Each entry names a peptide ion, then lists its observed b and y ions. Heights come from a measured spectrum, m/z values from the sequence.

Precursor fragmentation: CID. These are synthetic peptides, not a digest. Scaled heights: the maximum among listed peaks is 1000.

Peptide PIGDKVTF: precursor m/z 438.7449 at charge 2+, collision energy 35
```text
166.086;150 y1
211.144;190 b2
267.134;140 y2
268.166;30 b3
333.676;40 y6^2+
356.205;160 b7^2+
366.202;20 y3
383.193;30 b4
494.297;20 y4
511.287;40 b5
609.324;30 y5
610.356;90 b6
666.346;1000 y6
711.404;150 b7
779.430;120 y7
```

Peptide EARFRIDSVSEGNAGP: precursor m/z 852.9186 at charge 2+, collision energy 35
```text
357.188;20 b3
415.194;20 y5
488.254;10 b8^2+
504.257;20 b4
537.788;10 b9^2+
544.236;40 y6
581.304;80 b10^2+
631.268;110 y7
645.826;320 b11^2+
660.358;60 b5
674.336;40 b12^2+
674.828;30 y13^2+
730.337;50 y8
731.358;200 b13^2+
752.879;200 y14^2+
766.876;170 b14^2+
773.442;80 b6
788.397;1000 y15^2+
795.387;510 b15^2+
817.369;300 y9
888.469;690 b7
975.501;10 b8
1074.569;30 b9
1201.581;30 y12
1290.644;20 b11
1348.649;50 y13
```

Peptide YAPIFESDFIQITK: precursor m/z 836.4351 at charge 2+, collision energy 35
```text
248.160;10 y2
361.245;30 y3
445.245;10 b4
489.303;50 y4
592.313;30 b5
602.387;20 y5
719.385;1000 y12^2+
721.356;60 b6
749.456;30 y6
754.903;10 y13^2+
808.388;40 b7
864.483;50 y7
951.515;90 y8
1070.483;10 b9
1080.557;80 y9
1183.567;40 b10
1227.626;130 y10
1311.626;30 b11
1424.710;50 b12
1437.762;20 y12
1525.757;10 b13
```

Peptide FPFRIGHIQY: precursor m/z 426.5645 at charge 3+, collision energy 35
```text
182.081;210 y1
245.128;50 b2
310.140;30 y2
484.777;220 b8^2+
517.283;290 y8^2+
548.806;1000 b9^2+
565.809;540 y9^2+
```

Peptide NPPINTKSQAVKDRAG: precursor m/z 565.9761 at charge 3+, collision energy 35
```text
212.103;32 b2
303.178;11 y3
418.204;21 y4
422.240;11 b4
466.251;32 y9^2+
490.762;11 b9^2+
530.299;32 y10^2+
536.283;21 b5
546.299;64 y5
580.823;21 y11^2+
637.844;74 y12^2+
694.386;96 y13^2+
716.405;11 y7
742.913;1000 y14^2+
791.439;21 y15^2+
```

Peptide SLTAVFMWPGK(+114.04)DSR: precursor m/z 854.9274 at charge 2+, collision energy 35
```text
262.151;30 y2
373.208;30 b4
377.178;20 y3
472.277;50 b5
619.345;100 b6
668.827;10 y10^2+
676.337;60 y5
704.346;50 y11^2+
724.356;10 b12^2+
750.385;80 b7
754.869;110 y12^2+
773.390;1000 y6
811.411;20 y13^2+
936.465;120 b8
959.469;530 y7
1033.518;20 b9
1090.539;270 b10
1237.578;370 y9
1332.677;10 b11
1336.647;40 y10
1447.704;50 b12
```

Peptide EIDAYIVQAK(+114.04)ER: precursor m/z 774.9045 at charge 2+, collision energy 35
```text
304.162;70 y2
358.161;30 b3
429.198;50 b4
479.277;90 y7^2+
546.299;390 y3
560.809;40 y8^2+
592.261;270 b5
596.328;60 y9^2+
617.337;520 y4
653.841;200 y10^2+
687.849;30 b11^2+
705.345;280 b6
710.383;30 y11^2+
745.395;780 y5
804.414;160 b7
844.464;1000 y6
932.472;100 b8
957.548;620 y7
1003.509;130 b9
1120.611;260 y8
1191.648;50 y9
1245.647;50 b10
1306.675;50 y10
1374.690;40 b11
```

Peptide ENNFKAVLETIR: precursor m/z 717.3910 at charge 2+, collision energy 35
```text
244.093;30 b2
288.203;100 y2
389.251;380 y3
518.293;600 y4
523.269;60 b9^2+
573.793;10 b10^2+
595.848;370 y10^2+
630.335;10 b11^2+
631.377;1000 y5
633.299;120 b5
652.870;100 y11^2+
704.336;50 b6
730.446;530 y6
801.483;910 y7
803.405;180 b7
916.489;110 b8
1045.531;100 b9
1146.579;30 b10
1190.689;40 y10
1259.663;40 b11
```

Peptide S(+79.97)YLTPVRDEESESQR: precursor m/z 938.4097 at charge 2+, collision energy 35
```text
390.210;140 y3
519.252;20 y4
568.252;40 y9^2+
606.284;210 y5
617.787;10 y10^2+
642.253;10 b5
666.313;480 y11^2+
679.287;10 b11^2+
716.837;590 y12^2+
735.327;100 y6
773.379;390 y13^2+
854.910;1000 y14^2+
864.369;210 y7
897.423;70 b7
979.396;60 y8
1012.450;80 b8
1141.493;30 b9
1270.535;40 b10
1331.619;20 y11
1486.610;40 b12
1701.700;20 b14
```

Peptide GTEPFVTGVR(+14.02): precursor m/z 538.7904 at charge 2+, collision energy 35
```text
159.076;10 b2
189.135;30 y1
288.203;130 y2
345.224;120 y3
346.708;10 y6^2+
395.235;660 y7^2+
446.272;270 y4
459.756;280 y8^2+
510.280;20 y9^2+
532.240;20 b5
545.341;50 y5
631.309;170 b6
692.409;40 y6
732.356;80 b7
789.462;1000 y7
888.446;50 b9
918.504;40 y8
```